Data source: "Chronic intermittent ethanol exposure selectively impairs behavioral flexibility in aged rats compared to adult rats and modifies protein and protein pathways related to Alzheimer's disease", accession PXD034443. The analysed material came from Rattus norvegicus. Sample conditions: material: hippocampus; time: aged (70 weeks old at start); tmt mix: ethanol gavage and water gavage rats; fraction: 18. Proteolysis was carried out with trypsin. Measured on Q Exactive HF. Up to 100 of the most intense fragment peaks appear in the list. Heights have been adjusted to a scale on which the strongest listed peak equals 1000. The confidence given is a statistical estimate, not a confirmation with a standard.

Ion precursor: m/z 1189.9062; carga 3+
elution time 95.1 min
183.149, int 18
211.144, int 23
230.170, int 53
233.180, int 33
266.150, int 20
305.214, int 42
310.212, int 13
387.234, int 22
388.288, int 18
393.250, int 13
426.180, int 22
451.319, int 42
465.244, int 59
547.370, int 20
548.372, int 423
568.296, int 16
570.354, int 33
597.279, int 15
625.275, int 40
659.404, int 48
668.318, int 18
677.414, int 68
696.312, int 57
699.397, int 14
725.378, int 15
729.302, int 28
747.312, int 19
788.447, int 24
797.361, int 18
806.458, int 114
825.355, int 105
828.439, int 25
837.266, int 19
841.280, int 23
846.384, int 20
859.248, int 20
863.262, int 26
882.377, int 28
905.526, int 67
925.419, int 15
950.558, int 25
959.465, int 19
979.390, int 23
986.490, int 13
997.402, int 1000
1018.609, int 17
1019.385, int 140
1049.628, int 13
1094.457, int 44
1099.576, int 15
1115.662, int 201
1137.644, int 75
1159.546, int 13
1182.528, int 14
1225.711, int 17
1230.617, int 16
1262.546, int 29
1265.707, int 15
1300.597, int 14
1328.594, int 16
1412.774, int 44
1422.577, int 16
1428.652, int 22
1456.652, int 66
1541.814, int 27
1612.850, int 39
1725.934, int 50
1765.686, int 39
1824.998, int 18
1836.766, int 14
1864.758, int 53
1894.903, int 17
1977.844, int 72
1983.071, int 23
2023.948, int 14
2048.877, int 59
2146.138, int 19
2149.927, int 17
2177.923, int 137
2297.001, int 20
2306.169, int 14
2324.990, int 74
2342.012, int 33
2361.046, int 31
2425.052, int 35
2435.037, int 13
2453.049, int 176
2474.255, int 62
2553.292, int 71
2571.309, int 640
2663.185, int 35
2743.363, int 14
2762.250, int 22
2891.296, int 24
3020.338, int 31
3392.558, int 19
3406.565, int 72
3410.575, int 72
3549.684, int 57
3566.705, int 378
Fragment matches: 451.319 -> y_1; 548.372 -> y_2; 677.414 -> y_3; 806.458 -> y_4; 905.526 -> y_5; 1018.609 -> y_6; 1115.662 -> y_7; 1541.814 -> y_10; 1612.850 -> y_11; 1725.934 -> y_12; 1824.998 -> y_13; 1983.071 -> y_15; 2146.138 -> y_16; 2306.169 -> y_17; 2474.255 -> y_19; 2571.309 -> y_20; 2743.363 -> y_22; 465.244 -> b_1; 625.275 -> b_2; 696.312 -> b_3; 825.355 -> b_4; 882.377 -> b_5; 997.402 -> b_6; 1094.457 -> b_7; 1262.546 -> b_9; 1422.577 -> b_10; 2177.923 -> b_17; 2324.990 -> b_18; 2453.049 -> b_19; 2663.185 -> b_21; 2762.250 -> b_22; 2891.296 -> b_23; 3020.338 -> b_24; 659.404 -> y_3-H2O; 788.447 -> y_4-H2O; 1225.711 -> y_8-H2O; 2553.292 -> y_20-H2O; 979.390 -> b_6-H2O; 2435.037 -> b_19-H2O; 597.279 -> a_2; 668.318 -> a_3; 797.361 -> a_4; 2149.927 -> a_17; 2297.001 -> a_18; 2425.052 -> a_19; 183.149 -> internal PL-CO; 211.144 -> internal PL; 266.150 -> internal PPA; 310.212 -> internal PLV; 426.180 -> internal PPAC(cam); 568.296 -> internal PLVEE; 305.214 -> cleaved tag
Peptide call: (tmtpro)-C(cam)C(cam)AEGDPPAC(cam)YGTVLAEFQPLVEEPK(tmtpro) with a sodium ion in place of a proton (+21.982 Da); the site is not settled [very likely, 90%]
Protein match: Albumin (Alb, P02770)
Position in protein: 384-409
Observed mass: 3566.697 Da